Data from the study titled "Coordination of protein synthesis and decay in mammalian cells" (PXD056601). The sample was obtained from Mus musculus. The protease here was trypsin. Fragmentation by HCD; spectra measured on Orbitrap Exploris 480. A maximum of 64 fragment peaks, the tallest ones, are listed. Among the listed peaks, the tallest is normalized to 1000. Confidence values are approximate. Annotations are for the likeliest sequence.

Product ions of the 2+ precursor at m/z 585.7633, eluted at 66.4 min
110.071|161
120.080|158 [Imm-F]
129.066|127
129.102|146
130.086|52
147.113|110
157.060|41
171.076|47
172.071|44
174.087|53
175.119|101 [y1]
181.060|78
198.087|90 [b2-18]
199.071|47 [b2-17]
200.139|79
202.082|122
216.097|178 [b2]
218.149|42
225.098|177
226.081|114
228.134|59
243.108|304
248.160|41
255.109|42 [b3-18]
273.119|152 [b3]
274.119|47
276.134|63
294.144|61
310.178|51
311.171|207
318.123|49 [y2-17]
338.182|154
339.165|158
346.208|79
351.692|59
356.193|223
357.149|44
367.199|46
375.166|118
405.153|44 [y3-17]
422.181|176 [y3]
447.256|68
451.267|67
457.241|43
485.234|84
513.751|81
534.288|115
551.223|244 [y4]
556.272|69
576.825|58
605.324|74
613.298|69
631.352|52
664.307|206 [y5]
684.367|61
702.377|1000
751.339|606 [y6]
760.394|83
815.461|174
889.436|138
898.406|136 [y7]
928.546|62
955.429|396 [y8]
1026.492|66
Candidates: {"TNGFSLESC[+57.0215]R": "99%"}
Formula: C47H75N15O18S
Theoretical neutral mass: 1169.5135 Da
Precursor mass error: -1.3 ppm
Bonds covered: 7 of 9
Source protein: Calpain-1 catalytic subunit (Capn1, O35350)
Neutral mass: 1169.512 Da